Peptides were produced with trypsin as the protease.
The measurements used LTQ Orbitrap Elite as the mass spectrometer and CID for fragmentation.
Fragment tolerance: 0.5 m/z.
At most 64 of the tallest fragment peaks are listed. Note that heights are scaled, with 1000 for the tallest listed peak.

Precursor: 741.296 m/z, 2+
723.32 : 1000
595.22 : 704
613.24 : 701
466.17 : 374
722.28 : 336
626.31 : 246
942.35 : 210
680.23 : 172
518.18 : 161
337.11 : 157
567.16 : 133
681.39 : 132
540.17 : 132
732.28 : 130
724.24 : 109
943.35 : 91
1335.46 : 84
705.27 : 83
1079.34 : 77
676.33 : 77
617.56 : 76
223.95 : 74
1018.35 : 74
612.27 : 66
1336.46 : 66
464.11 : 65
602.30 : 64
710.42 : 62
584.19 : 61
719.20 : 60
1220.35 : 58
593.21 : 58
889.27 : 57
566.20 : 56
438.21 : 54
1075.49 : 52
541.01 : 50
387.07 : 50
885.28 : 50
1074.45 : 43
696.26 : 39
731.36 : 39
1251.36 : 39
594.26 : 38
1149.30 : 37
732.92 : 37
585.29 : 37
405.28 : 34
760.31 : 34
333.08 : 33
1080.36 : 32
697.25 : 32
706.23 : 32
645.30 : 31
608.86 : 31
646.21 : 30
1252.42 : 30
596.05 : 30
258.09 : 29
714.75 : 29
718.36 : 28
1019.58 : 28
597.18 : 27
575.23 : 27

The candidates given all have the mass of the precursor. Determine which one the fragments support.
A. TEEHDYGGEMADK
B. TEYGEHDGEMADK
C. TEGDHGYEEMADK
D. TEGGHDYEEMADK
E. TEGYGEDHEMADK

(C)
Per candidate, the matched b and y ions number 12 for A, 11 for B, 18 for C, 15 for D and 11 for E.

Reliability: 99%
Assigned peaks: y3 333.08, y4 464.11, b5 540.17, b5 isotope 541.01, y5 593.21, y11 2+ 626.31, y6-NH3 705.27, y6-NH3 isotope 706.23, y6 722.28, b7 760.31, y7 885.28, b8 889.27, y8 942.35, y8 isotope 943.35, b9 1018.35, y9 1079.34, y9 isotope 1080.36, b10 1149.30, b11 1220.35, b12 1335.46, b12 isotope 1336.46